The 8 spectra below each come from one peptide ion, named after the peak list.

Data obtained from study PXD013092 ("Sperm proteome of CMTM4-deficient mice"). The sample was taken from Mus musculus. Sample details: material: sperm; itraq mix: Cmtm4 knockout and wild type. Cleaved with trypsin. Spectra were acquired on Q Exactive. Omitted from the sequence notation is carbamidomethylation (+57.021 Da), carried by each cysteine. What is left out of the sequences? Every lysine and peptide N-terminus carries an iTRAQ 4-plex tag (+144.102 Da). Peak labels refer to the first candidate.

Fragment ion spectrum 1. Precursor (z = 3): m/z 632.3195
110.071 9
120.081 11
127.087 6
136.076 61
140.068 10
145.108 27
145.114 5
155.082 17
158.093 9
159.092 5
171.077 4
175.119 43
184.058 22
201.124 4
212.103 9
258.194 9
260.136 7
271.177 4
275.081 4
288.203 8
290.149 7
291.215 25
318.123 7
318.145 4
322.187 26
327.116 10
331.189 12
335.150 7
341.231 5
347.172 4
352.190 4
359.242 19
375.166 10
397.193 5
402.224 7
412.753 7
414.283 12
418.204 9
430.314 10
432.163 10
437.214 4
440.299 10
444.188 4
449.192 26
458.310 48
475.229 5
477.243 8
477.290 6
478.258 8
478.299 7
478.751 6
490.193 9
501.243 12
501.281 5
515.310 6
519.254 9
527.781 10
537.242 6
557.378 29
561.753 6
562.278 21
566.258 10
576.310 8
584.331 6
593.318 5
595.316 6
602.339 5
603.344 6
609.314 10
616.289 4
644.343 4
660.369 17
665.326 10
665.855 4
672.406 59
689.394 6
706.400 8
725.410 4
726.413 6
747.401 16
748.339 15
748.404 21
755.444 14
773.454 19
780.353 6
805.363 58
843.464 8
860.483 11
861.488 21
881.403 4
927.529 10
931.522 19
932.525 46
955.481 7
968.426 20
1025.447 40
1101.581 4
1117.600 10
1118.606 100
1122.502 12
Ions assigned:
| m/z | ion |
|---|---|
| 136.076 | Y immonium |
| 672.406 | b5 |
| 805.363 | y7 |
| 458.310 | b3 |
| 175.119 | y1 |
| 1025.447 | y9 |
| 557.378 | b4 |
| 145.108 | cleaved tag |
| 449.192 | y3 |
| 562.278 | y4 |
| 968.426 | y8 |
| 773.454 | b6 |
| 359.242 | b2 |
| 155.082 | internal-PG |
| 748.339 | y6 |
| 755.444 | b6-H2O |
| 1122.502 | y10 |
| 927.529 | b8 |
| 430.314 | a3 |
| 432.163 | y3-NH3 |
| 375.166 | internal-PGYG |
| 440.299 | b3-H2O |
| 158.093 | y1-NH3 |
| 490.193 | internal-PGYGD |
| 258.194 | b1 |
| 335.150 | y2 |
| 318.123 | y2-NH3 |
| 561.753 | y10^2 |
| 127.087 | internal-PG-CO |
| 341.231 | b2-H2O |
| 318.145 | internal-PGY |
| 201.124 | internal-TV |
| 616.289 | y5-NH3 |
| 275.081 | internal-NC |
Peptide call: LTVVDTPGYGDAINCR
Reliability: 99%
Explained intensity: 48%
Backbone bonds with an ion: 14 of 15
Taxon: Mus musculus

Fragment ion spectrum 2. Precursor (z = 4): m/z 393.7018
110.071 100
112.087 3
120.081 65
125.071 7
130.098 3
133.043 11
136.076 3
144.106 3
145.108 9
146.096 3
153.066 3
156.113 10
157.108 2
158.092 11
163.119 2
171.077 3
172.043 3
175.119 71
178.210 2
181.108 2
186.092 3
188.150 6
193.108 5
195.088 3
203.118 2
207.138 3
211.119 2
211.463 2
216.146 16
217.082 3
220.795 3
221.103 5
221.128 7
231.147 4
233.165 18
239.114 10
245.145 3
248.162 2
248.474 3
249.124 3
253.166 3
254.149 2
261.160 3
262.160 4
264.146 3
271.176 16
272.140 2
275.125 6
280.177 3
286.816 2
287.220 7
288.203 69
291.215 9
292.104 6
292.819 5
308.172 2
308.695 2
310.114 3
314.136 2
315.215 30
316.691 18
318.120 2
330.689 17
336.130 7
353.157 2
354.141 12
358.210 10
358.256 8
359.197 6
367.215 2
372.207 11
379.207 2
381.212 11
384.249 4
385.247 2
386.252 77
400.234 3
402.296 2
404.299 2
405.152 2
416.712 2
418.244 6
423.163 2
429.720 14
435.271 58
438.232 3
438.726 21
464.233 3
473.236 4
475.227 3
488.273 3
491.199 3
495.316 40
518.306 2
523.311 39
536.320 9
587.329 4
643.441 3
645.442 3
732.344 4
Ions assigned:
| m/z | ion |
|---|---|
| 110.071 | H immonium |
| 386.252 | b3 |
| 175.119 | y1 |
| 288.203 | y2 |
| 120.081 | F immonium |
| 435.271 | y3 |
| 495.316 | a4 |
| 523.311 | b4 |
| 315.215 | b2 |
| 438.726 | b7^2 |
| 233.165 | internal-FI-CO |
| 330.689 | b5^2 |
| 271.176 | y2-NH3 |
| 216.146 | b1 |
| 429.720 | b7-H2O^2 |
| 354.141 | internal-HTD |
| 133.043 | C(cam) immonium |
| 158.092 | y1-NH3 |
| 381.212 | b6^2 |
| 372.207 | b6-H2O^2 |
| 239.114 | internal-HT |
| 145.108 | cleaved tag |
| 536.320 | y4 |
| 358.256 | a3 |
| 221.128 | internal-TF-CO |
| 336.130 | internal-HTD-H2O |
| 287.220 | a2 |
| 275.125 | internal-HH |
| 188.150 | a1 |
| 418.244 | y3-NH3 |
| 221.103 | internal-HT-H2O |
| 292.819 | b7^3 |
| 262.160 | b4^2 |
| 261.160 | internal-FI |
| 491.199 | internal-HHTD |
| 217.082 | internal-TD |
| 249.124 | internal-TF |
| 220.795 | b5^3 |
| 112.087 | R-NH3 immonium |
| 518.306 | y4-H2O |
| 211.119 | internal-HT-CO |
| 157.108 | y1-H2O |
| 308.172 | internal-VAH |
Peptide call: AVAHHTDCTFIR
Reliability: 99%
Explained intensity: 80%
Backbone bonds with an ion: 11 of 11
Taxon: Mus musculus

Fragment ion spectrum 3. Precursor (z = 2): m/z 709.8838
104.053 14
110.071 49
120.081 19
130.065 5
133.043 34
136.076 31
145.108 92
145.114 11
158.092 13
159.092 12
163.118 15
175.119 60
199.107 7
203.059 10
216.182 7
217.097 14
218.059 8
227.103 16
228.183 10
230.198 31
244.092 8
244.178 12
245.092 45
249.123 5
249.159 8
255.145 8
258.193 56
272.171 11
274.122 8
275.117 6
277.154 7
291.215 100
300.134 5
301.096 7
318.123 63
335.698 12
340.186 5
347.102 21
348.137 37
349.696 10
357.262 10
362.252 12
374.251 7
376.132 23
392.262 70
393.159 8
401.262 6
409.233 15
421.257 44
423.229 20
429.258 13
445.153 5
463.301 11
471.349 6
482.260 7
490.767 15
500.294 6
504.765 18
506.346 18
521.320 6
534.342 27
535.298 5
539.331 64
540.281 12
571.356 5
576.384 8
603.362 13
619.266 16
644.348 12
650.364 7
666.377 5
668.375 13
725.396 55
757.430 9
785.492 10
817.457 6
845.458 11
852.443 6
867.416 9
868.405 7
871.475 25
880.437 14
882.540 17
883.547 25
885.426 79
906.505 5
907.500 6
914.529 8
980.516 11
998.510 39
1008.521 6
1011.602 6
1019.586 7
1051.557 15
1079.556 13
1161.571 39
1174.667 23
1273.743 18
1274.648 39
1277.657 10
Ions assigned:
| m/z | ion |
|---|---|
| 291.215 | y1 |
| 145.108 | cleaved tag |
| 885.426 | y6 |
| 392.262 | y2 |
| 539.331 | y3 |
| 258.193 | b1 |
| 725.396 | y5 |
| 421.257 | b2 |
| 998.510 | y7 |
| 1161.571 | y8 |
| 133.043 | C(cam) immonium |
| 230.198 | a1 |
| 136.076 | Y immonium |
| 534.342 | b3 |
| 347.102 | internal-CGE |
| 120.081 | F immonium |
| 506.346 | a3 |
| 880.437 | b6 |
| 668.375 | y4 |
| 867.416 | y6-H2O |
| 650.364 | y4-H2O |
| 374.251 | y2-H2O |
| 868.405 | y6-NH3 |
| 521.320 | y3-H2O |
| 852.443 | a6 |
Peptide call: LYLCGEFTK
Reliability: 99%
Explained intensity: 46%
Backbone bonds with an ion: 8 of 8
Taxon: Mus musculus

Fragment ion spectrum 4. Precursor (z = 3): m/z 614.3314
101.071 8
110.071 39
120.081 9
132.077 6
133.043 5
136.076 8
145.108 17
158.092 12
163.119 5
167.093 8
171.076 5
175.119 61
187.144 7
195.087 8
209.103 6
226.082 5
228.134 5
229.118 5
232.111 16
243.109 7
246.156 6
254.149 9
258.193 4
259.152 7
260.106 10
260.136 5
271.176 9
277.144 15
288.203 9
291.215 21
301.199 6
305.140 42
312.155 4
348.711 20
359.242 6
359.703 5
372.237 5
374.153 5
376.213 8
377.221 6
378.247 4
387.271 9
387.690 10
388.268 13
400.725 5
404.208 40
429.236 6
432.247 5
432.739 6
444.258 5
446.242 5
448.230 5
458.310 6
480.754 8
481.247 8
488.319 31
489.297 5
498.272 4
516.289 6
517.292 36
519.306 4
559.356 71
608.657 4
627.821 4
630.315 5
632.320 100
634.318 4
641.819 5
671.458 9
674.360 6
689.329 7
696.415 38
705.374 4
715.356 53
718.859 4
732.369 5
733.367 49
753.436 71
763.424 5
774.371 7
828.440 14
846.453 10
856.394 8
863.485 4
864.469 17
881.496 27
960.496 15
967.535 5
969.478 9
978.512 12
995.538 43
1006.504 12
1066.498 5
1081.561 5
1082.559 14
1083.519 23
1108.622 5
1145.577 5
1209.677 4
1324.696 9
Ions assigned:
| m/z | ion |
|---|---|
| 632.320 | b4 |
| 753.436 | y7 |
| 559.356 | y5 |
| 175.119 | y1 |
| 715.356 | b5-H2O |
| 733.367 | b5 |
| 995.538 | y9 |
| 305.140 | b1 |
| 404.208 | b2 |
| 110.071 | H immonium |
| 696.415 | y6 |
| 517.292 | b3 |
| 488.319 | y4 |
| 881.496 | y8 |
| 348.711 | y6^2 |
| 864.469 | y8-NH3 |
| 145.108 | cleaved tag |
| 277.144 | a1 |
| 960.496 | b7 |
| 828.440 | b6-H2O |
| 978.512 | y9-NH3 |
| 158.092 | y1-NH3 |
| 846.453 | b6 |
| 271.176 | y2-NH3 |
| 288.203 | y2 |
| 1324.696 | y12 |
| 387.271 | y3 |
| 195.087 | internal-GH |
| 167.093 | internal-GH-CO |
| 101.071 | Q immonium |
| 376.213 | a2 |
| 243.109 | internal-NQ |
| 429.236 | internal-VLDT |
| 209.103 | internal-HA |
| 377.221 | y7^2 |
| 432.739 | y8-NH3^2 |
| 1108.622 | y10 |
| 489.297 | a3 |
| 641.819 | b10^2 |
| 228.134 | internal-IN |
| 229.118 | internal-LD |
| 133.043 | C(cam) immonium |
| 432.247 | y8-H2O^2 |
| 1145.577 | b9 |
| 705.374 | a5 |
| 498.272 | y9^2 |
| 863.485 | y8-H2O |
| 718.859 | b12-H2O^2 |
| 608.657 | parent-NH3^3 |
| 1209.677 | y11 |
Peptide call: CVLDTINQGHATVIR
Reliability: 99%
Explained intensity: 73%
Backbone bonds with an ion: 14 of 14
Taxon: Mus musculus

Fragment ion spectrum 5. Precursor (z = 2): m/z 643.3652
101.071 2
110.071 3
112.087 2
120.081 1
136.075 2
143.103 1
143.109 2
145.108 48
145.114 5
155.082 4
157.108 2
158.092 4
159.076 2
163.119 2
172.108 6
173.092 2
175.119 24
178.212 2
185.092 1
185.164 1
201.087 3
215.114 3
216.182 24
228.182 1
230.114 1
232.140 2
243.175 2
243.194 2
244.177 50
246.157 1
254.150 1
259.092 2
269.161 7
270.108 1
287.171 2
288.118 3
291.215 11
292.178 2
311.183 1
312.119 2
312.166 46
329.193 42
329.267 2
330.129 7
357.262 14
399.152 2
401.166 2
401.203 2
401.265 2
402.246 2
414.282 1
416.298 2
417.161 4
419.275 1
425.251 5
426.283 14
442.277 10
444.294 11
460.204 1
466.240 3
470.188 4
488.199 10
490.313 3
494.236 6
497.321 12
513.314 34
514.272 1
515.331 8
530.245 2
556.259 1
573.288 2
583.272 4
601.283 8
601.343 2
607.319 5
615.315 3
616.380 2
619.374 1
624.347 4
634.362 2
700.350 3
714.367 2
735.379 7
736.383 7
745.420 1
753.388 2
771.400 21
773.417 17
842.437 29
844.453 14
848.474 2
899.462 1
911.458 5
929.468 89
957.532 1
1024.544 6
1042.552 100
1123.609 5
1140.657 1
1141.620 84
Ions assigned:
| m/z | ion |
|---|---|
| 1042.552 | y10 |
| 929.468 | y9 |
| 244.177 | b1 |
| 145.108 | cleaved tag |
| 312.166 | y3-NH3 |
| 329.193 | y3 |
| 513.314 | y5 |
| 842.437 | y8 |
| 216.182 | a1 |
| 175.119 | y1 |
| 771.400 | y7 |
| 773.417 | b6 |
| 357.262 | b2 |
| 844.453 | b7 |
| 426.283 | b3-H2O |
| 497.321 | b4-H2O |
| 444.294 | b3 |
| 442.277 | y4 |
| 515.331 | b4 |
| 330.129 | internal-AEE |
| 1024.544 | y10-H2O |
| 425.251 | y4-NH3 |
| 911.458 | y9-H2O |
| 158.092 | y1-NH3 |
| 624.347 | y6-H2O |
| 155.082 | internal-PG |
| 417.161 | internal-SAEE |
| 215.114 | y2-NH3 |
| 201.087 | internal-AE |
| 288.118 | internal-SAE |
| 232.140 | y2 |
| 329.267 | a2 |
| 416.298 | a3 |
| 634.362 | parent-H2O^2 |
| 112.087 | R-NH3 immonium |
| 753.388 | y7-H2O |
| 401.166 | internal-AEEA |
| 173.092 | internal-AE-CO |
| 159.076 | internal-SA |
| 401.203 | internal-ISAE |
| 259.092 | internal-EE |
| 312.119 | internal-AEE-H2O |
| 157.108 | y1-H2O |
| 957.532 | b8 |
| 270.108 | internal-SAE-H2O |
| 745.420 | a6 |
| 311.183 | y3-H2O |
Peptide call: VISAEEALPGR
Reliability: 99%
Explained intensity: 75%
Backbone bonds with an ion: 9 of 10
Taxon: Mus musculus

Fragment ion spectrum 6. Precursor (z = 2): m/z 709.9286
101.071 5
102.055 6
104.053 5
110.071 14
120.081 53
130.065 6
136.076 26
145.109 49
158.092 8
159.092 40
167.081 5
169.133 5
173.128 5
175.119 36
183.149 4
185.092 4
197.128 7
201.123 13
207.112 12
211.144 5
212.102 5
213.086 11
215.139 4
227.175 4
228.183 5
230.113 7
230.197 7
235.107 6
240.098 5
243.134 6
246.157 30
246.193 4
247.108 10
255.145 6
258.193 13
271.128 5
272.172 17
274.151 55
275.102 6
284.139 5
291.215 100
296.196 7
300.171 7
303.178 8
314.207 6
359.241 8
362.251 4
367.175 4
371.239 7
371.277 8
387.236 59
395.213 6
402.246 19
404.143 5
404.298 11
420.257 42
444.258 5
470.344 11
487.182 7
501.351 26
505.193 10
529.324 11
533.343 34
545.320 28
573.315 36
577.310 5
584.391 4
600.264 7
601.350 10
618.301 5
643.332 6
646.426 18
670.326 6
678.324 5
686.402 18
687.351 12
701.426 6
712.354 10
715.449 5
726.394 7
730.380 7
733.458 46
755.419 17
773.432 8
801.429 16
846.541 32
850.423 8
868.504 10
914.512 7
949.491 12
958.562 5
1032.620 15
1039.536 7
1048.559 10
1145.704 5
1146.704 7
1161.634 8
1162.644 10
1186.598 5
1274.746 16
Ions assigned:
| m/z | ion |
|---|---|
| 291.215 | y1 |
| 387.236 | b2 |
| 274.151 | b1 |
| 145.109 | cleaved tag |
| 733.458 | y5 |
| 420.257 | y2 |
| 159.092 | W immonium |
| 573.315 | b3 |
| 533.343 | y3 |
| 846.541 | y6 |
| 246.157 | a1 |
| 545.320 | a3 |
| 402.246 | y2-H2O |
| 686.402 | b4 |
| 646.426 | y4 |
| 755.419 | b5-H2O |
| 1032.620 | y7 |
| 201.123 | internal-LS |
| 868.504 | b6-H2O |
| 773.432 | b5 |
| 359.241 | a2 |
| 300.171 | internal-LW |
| 296.196 | internal-LSL-H2O |
| 102.055 | E immonium |
| 314.207 | internal-LSL |
| 243.134 | internal-IE |
| 715.449 | y5-H2O |
| 1145.704 | y8 |
| 173.128 | internal-LS-CO |
| 215.139 | internal-IE-CO |
| 227.175 | internal-LI |
Peptide call: ELWLSLIEK
Reliability: 99%
Explained intensity: 54%
Backbone bonds with an ion: 8 of 8
Taxon: Mus musculus

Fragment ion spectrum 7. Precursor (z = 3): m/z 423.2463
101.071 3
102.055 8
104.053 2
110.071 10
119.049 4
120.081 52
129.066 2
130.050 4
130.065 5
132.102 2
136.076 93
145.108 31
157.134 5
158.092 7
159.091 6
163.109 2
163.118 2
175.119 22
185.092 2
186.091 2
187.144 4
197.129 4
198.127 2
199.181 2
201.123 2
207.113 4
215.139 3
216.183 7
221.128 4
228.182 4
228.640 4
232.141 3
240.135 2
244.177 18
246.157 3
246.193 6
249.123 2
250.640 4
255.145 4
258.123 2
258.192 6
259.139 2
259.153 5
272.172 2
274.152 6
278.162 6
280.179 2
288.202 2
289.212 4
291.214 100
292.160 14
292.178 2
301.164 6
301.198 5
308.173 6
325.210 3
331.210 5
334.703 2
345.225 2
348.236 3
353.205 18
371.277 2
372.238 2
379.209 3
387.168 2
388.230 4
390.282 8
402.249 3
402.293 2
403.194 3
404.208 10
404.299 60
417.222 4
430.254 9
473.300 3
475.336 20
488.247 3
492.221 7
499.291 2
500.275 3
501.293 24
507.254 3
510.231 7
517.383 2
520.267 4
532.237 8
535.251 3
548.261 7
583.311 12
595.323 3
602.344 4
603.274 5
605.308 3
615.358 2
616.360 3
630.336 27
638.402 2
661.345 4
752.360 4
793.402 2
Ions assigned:
| m/z | ion |
|---|---|
| 291.214 | y1 |
| 136.076 | Y immonium |
| 404.299 | y2 |
| 145.108 | cleaved tag |
| 630.336 | b4 |
| 501.293 | b3 |
| 475.336 | y3 |
| 244.177 | b1 |
| 430.254 | b2 |
| 102.055 | E immonium |
| 216.183 | a1 |
| 159.091 | W immonium |
| 602.344 | a4 |
| 473.300 | a3 |
| 258.123 | internal-WA |
| 387.168 | internal-WAE |
| 793.402 | b5 |
| 638.402 | y4 |
Peptide call: VWAEYALK
Reliability: 99%
Explained intensity: 50%
Backbone bonds with an ion: 7 of 7
Taxon: Mus musculus

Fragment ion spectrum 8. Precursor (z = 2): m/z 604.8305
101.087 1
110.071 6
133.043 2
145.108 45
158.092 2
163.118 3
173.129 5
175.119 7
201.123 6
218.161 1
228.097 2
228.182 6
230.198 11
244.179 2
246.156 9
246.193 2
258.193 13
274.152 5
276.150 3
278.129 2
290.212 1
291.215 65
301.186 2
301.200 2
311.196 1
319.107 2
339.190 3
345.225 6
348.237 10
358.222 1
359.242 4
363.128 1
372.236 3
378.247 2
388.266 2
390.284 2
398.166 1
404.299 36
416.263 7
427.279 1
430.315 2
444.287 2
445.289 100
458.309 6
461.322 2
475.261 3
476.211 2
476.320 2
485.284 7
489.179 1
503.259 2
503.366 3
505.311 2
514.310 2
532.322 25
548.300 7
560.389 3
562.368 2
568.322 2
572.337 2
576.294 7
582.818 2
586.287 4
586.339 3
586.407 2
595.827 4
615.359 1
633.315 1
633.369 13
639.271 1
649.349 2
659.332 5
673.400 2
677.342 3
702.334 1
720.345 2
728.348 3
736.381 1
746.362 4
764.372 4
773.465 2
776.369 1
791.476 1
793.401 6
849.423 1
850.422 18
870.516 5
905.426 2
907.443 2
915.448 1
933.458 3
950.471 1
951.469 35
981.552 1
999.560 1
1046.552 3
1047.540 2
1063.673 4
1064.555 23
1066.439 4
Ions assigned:
| m/z | ion |
|---|---|
| 445.289 | y3 |
| 291.215 | y1 |
| 145.108 | cleaved tag |
| 951.469 | y8 |
| 532.322 | y4 |
| 850.422 | y7 |
| 258.193 | b1 |
| 633.369 | y5 |
| 230.198 | a1 |
| 348.237 | y2 |
| 416.263 | b3 |
| 548.300 | a4 |
| 576.294 | b4 |
| 793.401 | y6 |
| 659.332 | b5-H2O |
| 359.242 | b2 |
| 595.827 | parent-H2O^2 |
| 764.372 | b6 |
| 746.362 | b6-H2O |
| 933.458 | y8-H2O |
| 677.342 | b5 |
| 133.043 | C(cam) immonium |
| 514.310 | y4-H2O |
| 388.266 | a3 |
| 319.107 | internal-TGC |
| 649.349 | a5 |
| 736.381 | a6 |
| 427.279 | y3-H2O |
| 615.359 | y5-H2O |
| 776.369 | y6-NH3 |
Peptide call: ITGCTSPGK
Reliability: 99%
Explained intensity: 63%
Backbone bonds with an ion: 8 of 8
Taxon: Mus musculus